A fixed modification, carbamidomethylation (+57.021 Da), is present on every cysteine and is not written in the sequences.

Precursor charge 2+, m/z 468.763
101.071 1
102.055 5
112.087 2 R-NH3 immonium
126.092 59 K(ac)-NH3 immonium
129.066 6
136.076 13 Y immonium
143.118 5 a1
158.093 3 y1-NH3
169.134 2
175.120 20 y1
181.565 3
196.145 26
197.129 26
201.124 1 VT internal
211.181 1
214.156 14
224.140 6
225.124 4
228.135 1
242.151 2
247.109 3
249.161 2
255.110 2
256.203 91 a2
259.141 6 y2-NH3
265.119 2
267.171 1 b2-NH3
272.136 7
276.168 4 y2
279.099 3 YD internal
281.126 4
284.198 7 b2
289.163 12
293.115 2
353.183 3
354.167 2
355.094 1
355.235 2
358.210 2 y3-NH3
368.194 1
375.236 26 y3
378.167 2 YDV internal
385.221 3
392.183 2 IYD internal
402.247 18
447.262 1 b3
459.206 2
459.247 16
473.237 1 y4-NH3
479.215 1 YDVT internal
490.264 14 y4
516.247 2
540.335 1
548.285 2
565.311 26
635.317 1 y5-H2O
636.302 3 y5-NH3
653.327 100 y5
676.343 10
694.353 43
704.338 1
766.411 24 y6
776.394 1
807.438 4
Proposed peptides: {"K(ac)IYDVTR": "99%"}
Elemental formula: C42H69N11O13
Intensity explained: 59%
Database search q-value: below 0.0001
Stretches of unproven order: none

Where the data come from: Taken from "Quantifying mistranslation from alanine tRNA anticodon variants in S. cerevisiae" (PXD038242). The biological material was derived from Saccharomyces cerevisiae. Experimental condition: material: cells; medium: medium lacking leucine and uracil. The protein sample was treated with trypsin for digestion. Fragmentation was carried out by HCD, with Orbitrap Eclipse as the instrument.